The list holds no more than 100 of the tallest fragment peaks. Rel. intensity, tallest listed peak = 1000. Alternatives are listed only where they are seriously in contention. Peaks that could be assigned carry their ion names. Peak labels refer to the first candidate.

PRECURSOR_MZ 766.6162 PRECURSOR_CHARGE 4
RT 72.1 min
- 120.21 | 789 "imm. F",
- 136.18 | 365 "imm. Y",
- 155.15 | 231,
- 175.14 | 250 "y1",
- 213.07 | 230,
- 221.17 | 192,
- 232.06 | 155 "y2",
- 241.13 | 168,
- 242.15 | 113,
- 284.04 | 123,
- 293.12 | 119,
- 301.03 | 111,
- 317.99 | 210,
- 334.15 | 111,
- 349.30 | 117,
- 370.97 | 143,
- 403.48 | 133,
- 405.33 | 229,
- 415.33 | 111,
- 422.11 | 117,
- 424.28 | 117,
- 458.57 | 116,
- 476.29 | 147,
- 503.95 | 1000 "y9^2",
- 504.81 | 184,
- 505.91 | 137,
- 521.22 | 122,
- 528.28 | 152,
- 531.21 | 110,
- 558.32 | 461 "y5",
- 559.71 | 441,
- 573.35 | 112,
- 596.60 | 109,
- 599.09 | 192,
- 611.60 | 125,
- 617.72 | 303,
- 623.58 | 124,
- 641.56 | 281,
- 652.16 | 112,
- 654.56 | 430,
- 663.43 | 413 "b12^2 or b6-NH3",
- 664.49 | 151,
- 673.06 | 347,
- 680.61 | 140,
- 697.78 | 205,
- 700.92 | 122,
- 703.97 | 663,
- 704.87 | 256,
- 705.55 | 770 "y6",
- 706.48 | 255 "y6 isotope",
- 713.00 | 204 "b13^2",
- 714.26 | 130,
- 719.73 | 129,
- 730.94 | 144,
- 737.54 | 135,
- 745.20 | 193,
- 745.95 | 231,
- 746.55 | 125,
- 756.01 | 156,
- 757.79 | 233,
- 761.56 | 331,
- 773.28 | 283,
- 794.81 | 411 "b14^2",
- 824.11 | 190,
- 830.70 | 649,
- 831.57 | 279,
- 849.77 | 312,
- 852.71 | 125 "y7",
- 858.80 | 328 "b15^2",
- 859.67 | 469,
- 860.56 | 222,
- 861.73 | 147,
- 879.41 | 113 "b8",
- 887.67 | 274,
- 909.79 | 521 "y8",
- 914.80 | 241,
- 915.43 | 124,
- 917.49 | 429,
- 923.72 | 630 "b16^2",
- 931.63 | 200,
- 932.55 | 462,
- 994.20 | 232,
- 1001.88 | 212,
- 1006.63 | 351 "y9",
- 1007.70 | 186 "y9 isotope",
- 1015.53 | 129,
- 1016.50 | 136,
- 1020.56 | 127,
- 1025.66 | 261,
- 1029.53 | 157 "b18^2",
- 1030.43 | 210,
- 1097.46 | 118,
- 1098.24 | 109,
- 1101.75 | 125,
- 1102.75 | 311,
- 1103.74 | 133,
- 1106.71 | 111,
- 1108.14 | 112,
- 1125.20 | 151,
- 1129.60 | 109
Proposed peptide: HRLGTDQAQ(deam)DTTVYEEPDPGFFVNIGR
Assignment confidence: tentative
Could also be: HRLGTDQ(deam)AQDTTVYEEPDPGFFVNIGR - tentative
Measured neutral mass: 3062.436 Da

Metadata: Species sampled: Methylorubrum extorquens PA1. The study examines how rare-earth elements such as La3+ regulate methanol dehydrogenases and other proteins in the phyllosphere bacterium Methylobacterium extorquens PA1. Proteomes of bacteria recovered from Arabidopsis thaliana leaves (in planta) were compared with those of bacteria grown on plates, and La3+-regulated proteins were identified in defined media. Conditions of this sample: strain: PA1; material: bacterial cells. Digestion: trypsin. These are HCD spectra acquired on Orbitrap Fusion. Fragment masses are of low resolution, good to about 0.5 m/z.